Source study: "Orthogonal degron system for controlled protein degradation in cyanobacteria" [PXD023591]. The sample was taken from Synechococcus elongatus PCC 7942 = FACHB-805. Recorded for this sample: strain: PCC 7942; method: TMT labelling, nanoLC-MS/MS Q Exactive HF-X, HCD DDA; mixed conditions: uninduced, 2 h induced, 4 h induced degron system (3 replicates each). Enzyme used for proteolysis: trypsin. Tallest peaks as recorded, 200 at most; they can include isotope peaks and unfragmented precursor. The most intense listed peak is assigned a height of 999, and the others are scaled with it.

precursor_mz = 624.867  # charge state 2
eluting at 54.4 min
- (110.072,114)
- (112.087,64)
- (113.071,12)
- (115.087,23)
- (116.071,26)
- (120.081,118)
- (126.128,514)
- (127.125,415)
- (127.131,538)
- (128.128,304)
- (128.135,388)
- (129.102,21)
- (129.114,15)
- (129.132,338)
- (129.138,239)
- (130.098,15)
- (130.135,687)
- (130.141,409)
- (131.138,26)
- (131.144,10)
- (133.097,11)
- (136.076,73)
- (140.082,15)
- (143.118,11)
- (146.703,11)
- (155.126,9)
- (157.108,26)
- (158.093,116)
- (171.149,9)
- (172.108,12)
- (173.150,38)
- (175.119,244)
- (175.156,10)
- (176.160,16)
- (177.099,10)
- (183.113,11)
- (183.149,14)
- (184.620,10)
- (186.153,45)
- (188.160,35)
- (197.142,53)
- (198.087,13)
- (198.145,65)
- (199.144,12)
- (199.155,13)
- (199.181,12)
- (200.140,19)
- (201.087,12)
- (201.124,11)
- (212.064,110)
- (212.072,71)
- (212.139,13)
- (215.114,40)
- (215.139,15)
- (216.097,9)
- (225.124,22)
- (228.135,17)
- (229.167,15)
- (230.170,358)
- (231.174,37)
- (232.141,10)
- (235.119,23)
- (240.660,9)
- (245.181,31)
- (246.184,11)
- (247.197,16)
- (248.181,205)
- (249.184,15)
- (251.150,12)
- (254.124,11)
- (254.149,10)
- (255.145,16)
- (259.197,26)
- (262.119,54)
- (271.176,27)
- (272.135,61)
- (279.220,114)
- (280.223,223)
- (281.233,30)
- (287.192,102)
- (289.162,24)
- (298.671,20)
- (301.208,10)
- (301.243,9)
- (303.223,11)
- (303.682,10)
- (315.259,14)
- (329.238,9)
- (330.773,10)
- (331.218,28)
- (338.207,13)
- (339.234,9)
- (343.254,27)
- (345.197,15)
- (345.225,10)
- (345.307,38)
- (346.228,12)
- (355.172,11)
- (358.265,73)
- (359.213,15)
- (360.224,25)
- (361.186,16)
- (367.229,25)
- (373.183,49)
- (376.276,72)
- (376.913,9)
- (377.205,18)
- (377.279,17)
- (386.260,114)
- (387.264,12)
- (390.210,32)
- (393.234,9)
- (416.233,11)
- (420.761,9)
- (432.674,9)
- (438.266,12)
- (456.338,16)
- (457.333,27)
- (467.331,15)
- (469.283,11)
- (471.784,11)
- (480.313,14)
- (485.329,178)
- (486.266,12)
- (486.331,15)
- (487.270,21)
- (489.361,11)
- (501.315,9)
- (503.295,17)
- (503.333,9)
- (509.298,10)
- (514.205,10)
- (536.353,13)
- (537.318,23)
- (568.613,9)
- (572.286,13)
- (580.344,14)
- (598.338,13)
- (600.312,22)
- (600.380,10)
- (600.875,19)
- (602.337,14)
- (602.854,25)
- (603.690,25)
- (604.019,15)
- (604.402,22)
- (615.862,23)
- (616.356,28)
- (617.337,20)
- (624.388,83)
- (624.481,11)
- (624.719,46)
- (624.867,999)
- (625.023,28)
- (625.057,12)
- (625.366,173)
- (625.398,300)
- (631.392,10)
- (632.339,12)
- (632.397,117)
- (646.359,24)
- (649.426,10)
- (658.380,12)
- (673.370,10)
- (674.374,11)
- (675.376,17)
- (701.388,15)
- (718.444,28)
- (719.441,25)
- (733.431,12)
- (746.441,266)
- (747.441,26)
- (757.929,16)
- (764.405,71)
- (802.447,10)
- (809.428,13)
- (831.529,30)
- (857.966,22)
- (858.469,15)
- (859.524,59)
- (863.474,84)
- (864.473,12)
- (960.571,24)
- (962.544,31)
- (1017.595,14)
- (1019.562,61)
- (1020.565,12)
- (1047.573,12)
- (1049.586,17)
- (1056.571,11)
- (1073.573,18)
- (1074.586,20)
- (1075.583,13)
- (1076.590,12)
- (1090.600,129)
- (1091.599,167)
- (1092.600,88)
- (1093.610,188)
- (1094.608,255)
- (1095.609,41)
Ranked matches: {"[+229.1629]-GVVFNITGGR": 0.99}
Molecular formula: C53[13C]4H94N15[15N]O15
Calculated monoisotopic mass: 1247.7189 Da
Protein: Cell division protein FtsZ (ftsZ, O85785)
Measured neutral mass: 1247.719 Da
Matched peaks:
112.087,R-NH3 immonium
120.081,F immonium
126.128,reporter ion
127.125,reporter ion
127.131,reporter ion
128.128,reporter ion
128.135,reporter ion
129.114,R immonium
129.132,reporter ion
129.138,reporter ion
130.135,reporter ion
130.141,reporter ion
131.138,reporter ion
131.144,reporter ion
157.108,y1-H2O
158.093,y1-NH3
175.119,y1
198.087,internal TGG-H2O
215.114,y2-NH3
216.097,internal TGG
230.170,cleaved tag
231.174,cleaved tag isotope
232.141,y2
259.197,a1
272.135,y3-NH3
287.192,b1
289.162,y3
358.265,a2
361.186,internal VFN
373.183,y4-NH3
386.260,b2
387.264,b2 isotope
390.210,y4
457.333,a3
485.329,b3
486.266,y5-NH3
486.331,b3 isotope
503.295,y5
600.312,y6-NH3
604.402,a4
615.862,precursor-H2O++
616.356,precursor-NH3++
617.337,y6
624.867,precursor++
625.366,precursor++ isotope
632.397,b4
718.444,a5
719.441,a5 isotope
746.441,b5
747.441,b5 isotope
764.405,y7
831.529,a6
859.524,b6
863.474,y8
864.473,y8 isotope
960.571,b7
962.544,y9
1017.595,b8